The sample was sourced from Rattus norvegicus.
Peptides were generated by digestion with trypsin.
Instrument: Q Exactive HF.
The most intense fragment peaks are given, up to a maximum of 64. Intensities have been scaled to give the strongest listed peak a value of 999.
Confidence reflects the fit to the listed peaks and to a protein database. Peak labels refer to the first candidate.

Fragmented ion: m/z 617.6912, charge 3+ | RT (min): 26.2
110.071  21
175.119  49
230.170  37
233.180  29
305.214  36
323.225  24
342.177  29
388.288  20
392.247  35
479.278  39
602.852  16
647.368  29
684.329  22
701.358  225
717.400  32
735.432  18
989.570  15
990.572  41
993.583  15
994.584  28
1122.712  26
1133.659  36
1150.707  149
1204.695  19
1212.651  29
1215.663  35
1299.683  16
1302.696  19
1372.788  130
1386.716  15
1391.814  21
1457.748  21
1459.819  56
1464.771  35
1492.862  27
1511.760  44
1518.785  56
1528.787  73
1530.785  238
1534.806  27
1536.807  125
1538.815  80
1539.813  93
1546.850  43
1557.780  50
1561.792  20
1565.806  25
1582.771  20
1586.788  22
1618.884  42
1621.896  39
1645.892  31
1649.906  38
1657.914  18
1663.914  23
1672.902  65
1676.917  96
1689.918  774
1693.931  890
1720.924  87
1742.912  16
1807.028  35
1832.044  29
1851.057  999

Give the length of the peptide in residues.
The peptide is 13 residues long.

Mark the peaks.
mz,ion
175.119,y_1
305.214,whole tag
342.177,y_3-NH3
392.247,b_1
479.278,b_2
602.852,y_9 2+
647.368,b_4
684.329,y_7-NH3
701.358,y_7
1122.712,a_6
1133.659,y_8
1150.707,b_6
1204.695,y_9
1372.788,y_11
1391.814,b_9
1459.819,y_12
1492.862,b_10
1851.057,prec

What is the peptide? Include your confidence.
[TMTpro]-SSPAAK[TMTpro]PGSTPSR - 0.99

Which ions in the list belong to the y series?
y1, y7, y8, y9, y11 and y12.

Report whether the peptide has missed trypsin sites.
The peptide contains none.